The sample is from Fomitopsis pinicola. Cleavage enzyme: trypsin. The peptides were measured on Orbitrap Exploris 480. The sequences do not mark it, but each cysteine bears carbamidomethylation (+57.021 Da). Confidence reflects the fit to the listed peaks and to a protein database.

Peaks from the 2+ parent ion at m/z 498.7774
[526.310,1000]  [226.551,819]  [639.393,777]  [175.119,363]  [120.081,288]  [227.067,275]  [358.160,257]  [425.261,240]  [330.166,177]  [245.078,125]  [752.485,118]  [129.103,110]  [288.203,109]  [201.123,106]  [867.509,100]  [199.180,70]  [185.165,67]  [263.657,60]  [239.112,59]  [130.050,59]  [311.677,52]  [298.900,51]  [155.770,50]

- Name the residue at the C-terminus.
  Arginine [R].

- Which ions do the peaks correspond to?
  130.050 -> b1, 175.119 -> y1, 288.203 -> y2, 330.166 -> b3, 867.509 -> y8

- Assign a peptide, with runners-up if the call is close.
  {"[Acetyl]-SSLPGPQLR": 0.98}

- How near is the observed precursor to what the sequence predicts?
  Error in ppm: +0.3 (calculated m/z 498.7773).

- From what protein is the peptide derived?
  Acetyl-CoA synthetase-like protein (FOMPIDRAFT_1155443, S8G5Z0, Fomitopsis schrenkii), residues 2 to 10.

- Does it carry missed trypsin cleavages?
  None present.